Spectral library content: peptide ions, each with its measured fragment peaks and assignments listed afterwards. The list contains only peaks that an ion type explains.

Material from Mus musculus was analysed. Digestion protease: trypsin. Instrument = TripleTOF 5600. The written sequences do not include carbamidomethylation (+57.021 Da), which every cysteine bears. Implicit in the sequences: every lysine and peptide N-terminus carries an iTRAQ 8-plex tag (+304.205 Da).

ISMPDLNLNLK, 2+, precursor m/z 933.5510
418.296; 100 "b1" / 451.320; 80 "y1" /
487.321; 31 "b2-H2O" / 505.331; 34 "b2" /
564.396; 47 "y2" / 660.440; 16 "y3-H2O" /
733.434; 12 "b4" / 848.447; 25 "b5" /
924.543; 27 "precursor-H2O++" / 1018.647; 23 "y6" /
1188.660; 15 "b8" / 1230.748; 54 "y8" /
1302.705; 19 "b9" / 1448.809; 42 "y10"
Estimated probability: 99%

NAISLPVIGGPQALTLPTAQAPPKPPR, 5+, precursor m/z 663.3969
175.120; 17 "y1" / 255.148; 11 "y2-NH3" /
270.146; 24 "internal PTA" / 283.142; 11 "internal GPQ" /
297.156; 13 "internal PQA" / 369.230; 29 "y3" /
398.205; 15 "internal PTAQ" / 419.254; 64 "b1" /
441.273; 11 "y5-NH3++" / 462.297; 21 "a2" /
490.289; 87 "b2" / 575.393; 11 "a3" /
603.370; 20 "b3" / 627.417; 16 "internal PPK" /
672.401; 14 "b4-H2O" / 690.412; 59 "b4" /
784.483; 11 "y4-NH3" / 785.474; 14 "b5-H2O" /
803.494; 54 "b5" / 839.509; 13 "y13++" /
898.575; 21 "y5" / 995.624; 100 "y6" /
999.625; 14 "b7" / 1066.678; 34 "y7" /
1226.751; 13 "b10" / 1265.746; 13 "y9" /
1463.865; 51 "y11" / 1463.871; 32 "b24-H2O++" /
1576.956; 13 "y12"
Estimated probability: 99%

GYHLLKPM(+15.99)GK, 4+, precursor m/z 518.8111
110.070; 100 "immonium H" / 305.211; 40 "intact tag" /
362.228; 48 "b1" / 497.301; 49 "a2" /
508.334; 23 "y2" / 525.291; 64 "b2" /
591.377; 19 "y3-CH4SO" / 634.349; 21 "a3" /
662.355; 32 "b3" / 752.424; 11 "y4" /
775.445; 35 "b4" / 1320.829; 13 "b6"
Estimated probability: 90%

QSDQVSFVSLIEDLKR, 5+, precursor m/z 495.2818
305.211; 57 "intact tag" / 405.273; 30 "a1" /
433.266; 95 "b1" / 539.326; 46 "y6++" /
590.394; 16 "y2-NH3" / 618.311; 16 "b3-NH3" /
635.331; 95 "b3" / 688.918; 30 "y9++" /
720.504; 50 "y3" / 763.385; 100 "b4" /
862.453; 30 "b5" / 931.474; 50 "b6-H2O" /
964.580; 41 "y5" / 1277.780; 15 "y8" /
1359.797; 10 "y9-NH3"
Estimated probability: 99%

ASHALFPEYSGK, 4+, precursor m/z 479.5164
110.070; 100 "immonium H" / 136.074; 90 "immonium Y" /
305.212; 41 "intact tag" / 376.249; 28 "b1" /
445.270; 26 "b2-H2O" / 451.317; 64 "y1" /
463.283; 29 "b2" / 475.270; 15 "precursor-NH3++++" /
508.335; 37 "y2" / 572.347; 19 "a3" /
577.353; 9 "y3-H2O" / 582.335; 8 "b3-H2O" /
595.369; 33 "y3" / 600.342; 73 "b3" /
653.368; 11 "b4-H2O" / 671.374; 73 "b4" /
784.464; 38 "b5" / 931.535; 19 "b6" /
1157.629; 11 "b8"
Estimated probability: 99%